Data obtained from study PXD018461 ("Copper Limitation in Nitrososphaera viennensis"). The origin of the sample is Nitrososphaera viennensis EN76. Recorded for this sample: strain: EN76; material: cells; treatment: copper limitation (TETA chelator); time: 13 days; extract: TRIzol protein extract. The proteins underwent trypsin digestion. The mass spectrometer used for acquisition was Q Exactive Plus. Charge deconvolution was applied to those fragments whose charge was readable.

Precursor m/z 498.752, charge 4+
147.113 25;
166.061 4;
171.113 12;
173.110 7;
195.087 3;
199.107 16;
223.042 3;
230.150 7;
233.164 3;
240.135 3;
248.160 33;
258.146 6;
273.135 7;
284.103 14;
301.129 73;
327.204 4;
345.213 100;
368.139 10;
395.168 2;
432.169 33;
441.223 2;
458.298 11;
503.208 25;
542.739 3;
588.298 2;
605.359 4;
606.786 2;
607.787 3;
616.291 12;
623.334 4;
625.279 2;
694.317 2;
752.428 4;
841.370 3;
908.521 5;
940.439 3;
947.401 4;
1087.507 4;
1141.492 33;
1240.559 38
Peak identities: 147.113: y1 | 248.160: y2 | 345.213: y3 | 173.110: y3^2+ | 458.298: y4 | 752.428: y6 | 908.521: y8 | 623.334: y11^2+ | 301.129: b2 | 432.169: b3 | 503.208: b4 | 616.291: b5 | 542.739: b9^2+ | 1141.492: b10 | 1240.559: b11 | 694.317: b12^2+ | 230.150: y2-H2O | 327.204: y3-H2O | 273.135: a2 | 588.298: a5 | 171.113: int. PT-CO | 195.087: int. HG | 199.107: int. PT | 395.168: int. AEHG | 441.223: int. HGVF
Peptide call: YHMALMAEHGVFFLPTK, almost certain
Matched intensity: 87% | Cleavages seen: 13 of 16 | Source protein: Glutamate-1-semialdehyde 2,1-aminomutase (hemL1, A0A060HG29) | Position in protein: 402-418 | Protein's organism: Nitrososphaera viennensis | Measured neutral mass: 1990.979 Da